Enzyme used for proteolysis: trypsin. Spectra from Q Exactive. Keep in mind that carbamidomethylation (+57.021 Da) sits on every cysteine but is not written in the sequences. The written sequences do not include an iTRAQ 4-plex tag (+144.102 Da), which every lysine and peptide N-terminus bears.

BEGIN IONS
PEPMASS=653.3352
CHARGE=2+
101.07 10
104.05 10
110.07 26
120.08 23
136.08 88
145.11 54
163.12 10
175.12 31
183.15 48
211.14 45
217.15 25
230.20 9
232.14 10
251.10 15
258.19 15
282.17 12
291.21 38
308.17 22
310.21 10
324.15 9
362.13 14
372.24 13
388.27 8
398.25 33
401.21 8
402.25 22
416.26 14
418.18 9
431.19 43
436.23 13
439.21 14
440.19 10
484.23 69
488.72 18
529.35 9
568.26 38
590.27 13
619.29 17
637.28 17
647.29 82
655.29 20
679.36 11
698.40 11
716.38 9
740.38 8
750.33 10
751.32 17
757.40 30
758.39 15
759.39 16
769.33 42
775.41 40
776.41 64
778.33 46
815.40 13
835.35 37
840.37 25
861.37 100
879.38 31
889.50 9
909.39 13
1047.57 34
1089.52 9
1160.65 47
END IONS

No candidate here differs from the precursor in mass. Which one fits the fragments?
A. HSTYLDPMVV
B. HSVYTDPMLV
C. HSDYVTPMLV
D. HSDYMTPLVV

Answer D: HSDYMTPLVV. Matched b and y fragment ions: 3 for A, 1 for B, 3 for C and 9 for D.

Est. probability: 99%
Matched peaks: 104.05 M immonium; 110.07 H immonium; 136.08 Y immonium; 145.11 intact tag; 217.15 y2; 282.17 b1; 310.21 int PLV; 431.19 b6-H2O 2+; 440.19 b6 2+; 484.23 b3; 488.72 b7 2+; 619.29 a4; 647.29 b4; 750.33 a5; 778.33 b5; 861.37 b6-H2O; 879.38 b6; 1089.52 b8